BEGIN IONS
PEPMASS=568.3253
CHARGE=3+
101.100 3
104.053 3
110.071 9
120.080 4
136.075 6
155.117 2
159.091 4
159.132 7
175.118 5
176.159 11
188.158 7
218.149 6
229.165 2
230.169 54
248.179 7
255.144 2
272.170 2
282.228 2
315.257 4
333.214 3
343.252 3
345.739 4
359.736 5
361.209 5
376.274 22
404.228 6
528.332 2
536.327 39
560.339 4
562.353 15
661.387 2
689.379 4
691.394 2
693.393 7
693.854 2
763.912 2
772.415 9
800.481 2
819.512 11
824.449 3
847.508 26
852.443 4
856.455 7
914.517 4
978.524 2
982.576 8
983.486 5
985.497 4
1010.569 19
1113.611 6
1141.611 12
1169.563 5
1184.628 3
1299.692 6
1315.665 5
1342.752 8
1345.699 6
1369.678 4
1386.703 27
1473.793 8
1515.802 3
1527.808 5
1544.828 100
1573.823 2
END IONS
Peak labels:
  104.053 M immonium
  136.075 Y immonium
  159.091 W immonium
  230.169 tag ion
  333.214 a1
  359.736 b2++
  361.209 b1
  376.274 y1
  562.353 y2
  693.393 y3
  819.512 a3
  847.508 b3
  856.455 y4
  982.576 a4
  985.497 y5
  1010.569 b4
  1113.611 a5
  1141.611 b5
  1342.752 y6
Peptide: [TMT6plex]-MK[TMT6plex]EYMWK[TMT6plex]
P(correct): 99%
Mods: a TMT 6/10/11-plex tag on the N-terminus, a TMT 6/10/11-plex tag on K2 and a TMT 6/10/11-plex tag on K7 | Formula: C71[13C]12H130N13[15N]3O17S2 | Precursor error: -0.8 ppm | Explained intensity: 39% | Protein match: Uncharacterized protein (NEMVEDRAFT_v1g240988, A7RVK1) | Protein positions: 387-393 | Taxon: Nematostella vectensis | Residues the ladder does not order: none

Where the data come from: Material from Nematostella vectensis was analysed. Recorded for this sample: material: decellularized mesoglea (extracellular matrix). The protease used was trypsin. Mass spectrometer: Q Exactive.